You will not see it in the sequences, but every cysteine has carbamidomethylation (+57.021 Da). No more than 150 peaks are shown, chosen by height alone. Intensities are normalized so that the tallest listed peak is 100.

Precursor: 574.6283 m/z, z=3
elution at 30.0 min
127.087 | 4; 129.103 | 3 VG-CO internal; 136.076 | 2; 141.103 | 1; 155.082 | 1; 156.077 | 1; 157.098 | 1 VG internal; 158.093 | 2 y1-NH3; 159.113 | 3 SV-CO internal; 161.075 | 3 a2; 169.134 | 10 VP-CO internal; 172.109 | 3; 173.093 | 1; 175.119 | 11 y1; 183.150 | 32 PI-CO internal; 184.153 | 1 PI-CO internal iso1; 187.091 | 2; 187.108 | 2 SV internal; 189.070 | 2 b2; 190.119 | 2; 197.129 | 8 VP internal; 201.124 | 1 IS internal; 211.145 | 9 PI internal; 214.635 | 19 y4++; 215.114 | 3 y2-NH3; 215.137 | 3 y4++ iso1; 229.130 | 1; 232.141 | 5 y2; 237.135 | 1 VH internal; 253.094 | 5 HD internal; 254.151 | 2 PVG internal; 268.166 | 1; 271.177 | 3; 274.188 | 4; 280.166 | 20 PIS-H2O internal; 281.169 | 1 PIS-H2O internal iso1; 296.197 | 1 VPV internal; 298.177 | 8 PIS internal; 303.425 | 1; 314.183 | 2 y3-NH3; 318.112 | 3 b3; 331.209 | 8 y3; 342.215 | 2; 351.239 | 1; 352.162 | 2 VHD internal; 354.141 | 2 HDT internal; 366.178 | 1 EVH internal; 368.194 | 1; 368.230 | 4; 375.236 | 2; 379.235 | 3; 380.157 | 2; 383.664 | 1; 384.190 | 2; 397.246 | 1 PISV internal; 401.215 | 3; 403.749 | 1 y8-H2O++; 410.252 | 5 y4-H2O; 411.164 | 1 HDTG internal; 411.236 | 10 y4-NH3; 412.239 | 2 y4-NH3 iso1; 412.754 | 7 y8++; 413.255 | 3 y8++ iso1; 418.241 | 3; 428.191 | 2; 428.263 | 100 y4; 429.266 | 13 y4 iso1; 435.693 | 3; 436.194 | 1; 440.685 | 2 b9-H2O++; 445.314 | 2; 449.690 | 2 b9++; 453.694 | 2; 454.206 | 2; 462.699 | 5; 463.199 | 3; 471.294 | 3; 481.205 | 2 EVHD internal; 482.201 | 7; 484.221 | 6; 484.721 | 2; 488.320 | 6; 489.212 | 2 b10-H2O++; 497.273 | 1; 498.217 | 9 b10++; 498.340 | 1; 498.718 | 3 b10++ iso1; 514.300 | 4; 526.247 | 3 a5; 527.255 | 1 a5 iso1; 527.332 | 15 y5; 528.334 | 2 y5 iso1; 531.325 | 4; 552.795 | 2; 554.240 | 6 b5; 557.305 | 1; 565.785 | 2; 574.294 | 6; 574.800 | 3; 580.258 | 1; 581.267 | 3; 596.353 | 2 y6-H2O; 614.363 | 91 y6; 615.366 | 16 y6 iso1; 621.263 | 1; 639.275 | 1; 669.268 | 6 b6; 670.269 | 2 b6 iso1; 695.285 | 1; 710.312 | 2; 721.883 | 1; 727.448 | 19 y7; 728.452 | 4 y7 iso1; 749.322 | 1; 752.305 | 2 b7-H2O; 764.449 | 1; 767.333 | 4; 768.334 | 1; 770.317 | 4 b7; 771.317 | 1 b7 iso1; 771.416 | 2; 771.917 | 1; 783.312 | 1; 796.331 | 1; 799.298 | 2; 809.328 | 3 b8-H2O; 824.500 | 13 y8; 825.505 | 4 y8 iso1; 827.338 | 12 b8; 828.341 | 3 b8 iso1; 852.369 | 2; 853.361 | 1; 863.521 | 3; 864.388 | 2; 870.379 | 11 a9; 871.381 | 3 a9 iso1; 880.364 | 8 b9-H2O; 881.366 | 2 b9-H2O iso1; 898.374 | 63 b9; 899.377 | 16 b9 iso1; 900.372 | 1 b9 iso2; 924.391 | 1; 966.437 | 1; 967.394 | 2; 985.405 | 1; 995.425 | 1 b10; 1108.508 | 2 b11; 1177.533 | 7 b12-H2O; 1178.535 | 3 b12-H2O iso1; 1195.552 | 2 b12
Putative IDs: {"GMEVHDTGAPISVPVGR": "very strong"}
Mods: none
Chemical formula: C73H120N22O24S
Calculated mass: 1720.8567 Da
Matched intensity: 81%
Source protein: ATP synthase subunit beta (atpD, A0A0S4KNY5)
Taxon: Candidatus Nitrospira
Neutral mass: 1720.863 Da

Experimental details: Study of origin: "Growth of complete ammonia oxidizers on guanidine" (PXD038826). The sample under study is from Candidatus Nitrospira inopinata. The digest was prepared with trypsin. These are HCD spectra acquired on Q Exactive HF.